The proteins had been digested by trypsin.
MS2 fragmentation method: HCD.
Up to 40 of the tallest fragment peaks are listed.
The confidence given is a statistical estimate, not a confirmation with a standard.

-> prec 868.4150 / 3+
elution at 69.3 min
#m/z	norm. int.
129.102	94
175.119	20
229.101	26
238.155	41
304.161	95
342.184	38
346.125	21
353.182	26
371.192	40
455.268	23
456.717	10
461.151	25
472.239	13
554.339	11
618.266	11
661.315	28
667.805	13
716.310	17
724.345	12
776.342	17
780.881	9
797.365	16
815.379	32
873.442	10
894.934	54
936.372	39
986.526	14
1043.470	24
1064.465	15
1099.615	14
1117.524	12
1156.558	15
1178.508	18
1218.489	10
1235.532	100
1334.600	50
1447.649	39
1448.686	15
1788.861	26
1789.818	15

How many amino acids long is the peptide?
Its length is 22 residues.

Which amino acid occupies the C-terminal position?
The residue is arginine (R).

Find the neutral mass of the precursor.
The m/z less the proton mass (1.00728), all multiplied by 3, is 2602.223 Da.

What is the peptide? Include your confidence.
[Acetyl]-VKDTDDVPMILVGNKC[Carbamidomethyl]DLEDER (99%)

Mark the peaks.
175.119 = y1, 229.101 = int. PM, 304.161 = y2, 342.184 = int. PMI, 455.268 = int. PMIL, 456.717 = b8++, 554.339 = int. PMILV, 618.266 = y10++, 661.315 = y5, 667.805 = y11++, 716.310 = b6, 724.345 = y12++, 776.342 = y6, 780.881 = y13++, 797.365 = b7-H2O, 815.379 = b7, 894.934 = y15++, 936.372 = y7, 1043.470 = b9, 1064.465 = y8, 1156.558 = b10, 1178.508 = y9, 1235.532 = y10, 1334.600 = y11, 1788.861 = y15

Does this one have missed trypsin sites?
2 altogether: after K2 and K15.

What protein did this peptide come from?
Ras-related protein Rap-1b (RAP1B, P61224), residues 103 to 124; number of other genes with the same peptide: 1.

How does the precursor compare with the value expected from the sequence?
The calculated m/z is 868.4158, so the error is -0.9 ppm.

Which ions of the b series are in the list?
b6, b7, b8, b9 and b10.